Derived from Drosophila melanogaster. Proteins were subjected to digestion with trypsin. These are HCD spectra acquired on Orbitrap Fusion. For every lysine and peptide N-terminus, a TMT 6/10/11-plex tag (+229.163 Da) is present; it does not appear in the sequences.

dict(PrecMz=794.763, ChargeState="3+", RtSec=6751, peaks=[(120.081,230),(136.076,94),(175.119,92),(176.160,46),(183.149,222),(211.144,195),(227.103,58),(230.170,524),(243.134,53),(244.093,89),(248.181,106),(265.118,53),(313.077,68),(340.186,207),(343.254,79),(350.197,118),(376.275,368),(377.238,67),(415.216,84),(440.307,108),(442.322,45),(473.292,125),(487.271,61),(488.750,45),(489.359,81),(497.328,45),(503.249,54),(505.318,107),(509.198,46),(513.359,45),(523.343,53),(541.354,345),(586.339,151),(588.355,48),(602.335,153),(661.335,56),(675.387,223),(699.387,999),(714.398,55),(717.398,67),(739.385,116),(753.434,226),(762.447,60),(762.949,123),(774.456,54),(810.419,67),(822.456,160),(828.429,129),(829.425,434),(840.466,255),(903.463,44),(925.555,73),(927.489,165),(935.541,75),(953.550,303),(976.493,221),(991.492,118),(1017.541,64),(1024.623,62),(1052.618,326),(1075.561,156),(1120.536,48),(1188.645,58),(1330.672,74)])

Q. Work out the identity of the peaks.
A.
immonium F: 120.081
tag ion: 230.170
y1+: 376.275
b3+: 487.271
y2+: 505.318
b4+: 586.339
y3-CH4SO+: 588.355
y4-CH4SO+: 675.387
b5+: 714.398
y4+: 739.385
y5-CH4SO+: 774.456
b6+: 829.425
b7+: 976.493
y7-CH4SO+: 1017.541
b8+: 1075.561
b9+: 1188.645

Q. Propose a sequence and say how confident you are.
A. EAGVQDFVLLDQVSM[Oxidation]EK
Match confidence: confident
Could also be: nothing close